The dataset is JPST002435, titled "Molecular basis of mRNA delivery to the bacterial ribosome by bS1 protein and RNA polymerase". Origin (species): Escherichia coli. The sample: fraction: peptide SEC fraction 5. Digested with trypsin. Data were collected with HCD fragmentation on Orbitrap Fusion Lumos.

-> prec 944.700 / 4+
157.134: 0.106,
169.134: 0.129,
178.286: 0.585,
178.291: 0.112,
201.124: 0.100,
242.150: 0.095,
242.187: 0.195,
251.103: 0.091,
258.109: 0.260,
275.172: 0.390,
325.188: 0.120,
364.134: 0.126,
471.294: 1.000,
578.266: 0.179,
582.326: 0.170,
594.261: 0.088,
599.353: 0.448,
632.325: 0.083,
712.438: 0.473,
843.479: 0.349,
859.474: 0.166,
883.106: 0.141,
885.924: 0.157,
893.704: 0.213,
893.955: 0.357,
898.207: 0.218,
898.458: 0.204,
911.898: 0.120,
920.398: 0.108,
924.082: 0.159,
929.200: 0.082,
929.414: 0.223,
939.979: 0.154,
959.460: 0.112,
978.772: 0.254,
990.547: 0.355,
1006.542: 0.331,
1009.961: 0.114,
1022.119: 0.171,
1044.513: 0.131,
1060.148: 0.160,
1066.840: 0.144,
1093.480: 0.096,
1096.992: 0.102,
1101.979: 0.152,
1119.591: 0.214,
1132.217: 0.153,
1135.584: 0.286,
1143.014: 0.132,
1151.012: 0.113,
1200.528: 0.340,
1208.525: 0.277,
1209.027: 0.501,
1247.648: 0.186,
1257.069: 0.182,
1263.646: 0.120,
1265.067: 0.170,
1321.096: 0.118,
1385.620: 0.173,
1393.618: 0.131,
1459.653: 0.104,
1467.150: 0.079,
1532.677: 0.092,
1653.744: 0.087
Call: YSMPVPMMNIINGGEHADNNVDIQEFM(ox)IQPVGAK - 0.65; YSMPVPMM(ox)NIINGGEHADNNVDIQEFMIQPVGAK - 0.10; YSMPVPM(ox)MNIINGGEHADNNVDIQEFMIQPVGAK - 0.10
These differ only in where the modification sits.
Protein match: Enolase (eno, P0A6Q1)
Protein positions: 144-177
Identified fragments for the leading candidate:
ion	m/z
y5	471.294
y7	712.438
y6	599.353
y3	275.172
b22(2+)	1200.528
y9	1006.542
y10	1135.584
int. QE	258.109
b23(2+)	1257.069
b5	578.266
b25(2+)	1385.620
y6-NH3	582.326
y8	859.474
y31(3+)	1132.217
y29(3+)	1066.840
b21(2+)	1143.014
b3-H2O	364.134
int. QPV	325.188
y11	1263.646
b24(2+)	1321.096
y2-NH3	201.124
b20(2+)	1093.480
int. IQ	242.150
b27(2+)	1532.677
b2	251.103
y11(2+)	632.325